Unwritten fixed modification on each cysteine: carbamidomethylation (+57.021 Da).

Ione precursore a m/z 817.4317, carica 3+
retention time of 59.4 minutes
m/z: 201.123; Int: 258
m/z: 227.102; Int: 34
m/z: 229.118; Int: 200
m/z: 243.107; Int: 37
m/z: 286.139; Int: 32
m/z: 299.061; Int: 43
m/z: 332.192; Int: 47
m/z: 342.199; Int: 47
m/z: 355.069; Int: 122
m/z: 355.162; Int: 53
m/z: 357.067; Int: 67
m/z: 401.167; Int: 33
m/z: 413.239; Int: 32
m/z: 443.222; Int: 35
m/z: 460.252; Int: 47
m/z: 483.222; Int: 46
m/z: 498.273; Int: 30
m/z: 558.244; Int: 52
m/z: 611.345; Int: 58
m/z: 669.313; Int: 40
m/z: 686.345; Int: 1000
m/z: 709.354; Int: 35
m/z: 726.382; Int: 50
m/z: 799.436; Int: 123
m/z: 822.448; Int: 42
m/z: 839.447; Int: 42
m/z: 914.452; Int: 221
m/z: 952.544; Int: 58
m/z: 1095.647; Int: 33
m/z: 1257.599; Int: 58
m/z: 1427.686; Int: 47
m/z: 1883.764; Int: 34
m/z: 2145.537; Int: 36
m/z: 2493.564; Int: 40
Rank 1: DILANQALLAAVDDIDIPEQQGK
Assignment confidence: 99%
PTMs: none; Precursor error: +1.3 ppm; Explained intensity: 82%; Residues whose order the peaks leave open: D1-I2, N5-A7, A11-V12, D13-I15, P18-E19, Q21-K23
Peak identities:
- y(3), 332.192
- y(4), 460.252
- y(6), 686.345
- y(7), 799.436
- y(8), 914.452
- y(11), 1257.599
- y(13), 1427.686
- b(2), 229.118
- b(3), 342.199
- b(4), 413.239
- b(7), 726.382
- b(8), 839.447
- b(9), 952.544
- y(4)-NH3, 443.222
- y(6)-NH3, 669.313
- b(7)-NH3, 709.354
- b(8)-NH3, 822.448
- a(2), 201.123
- int PE, 227.102
- int NQ, 243.107
- int AVD, 286.139
- int PEQ, 355.162
- int AVDD, 401.167

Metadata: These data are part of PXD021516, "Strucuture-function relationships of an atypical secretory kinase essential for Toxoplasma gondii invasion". Species of origin: Toxoplasma gondii GT1. Enzyme used for proteolysis: trypsin. Data acquired on Q Exactive Plus.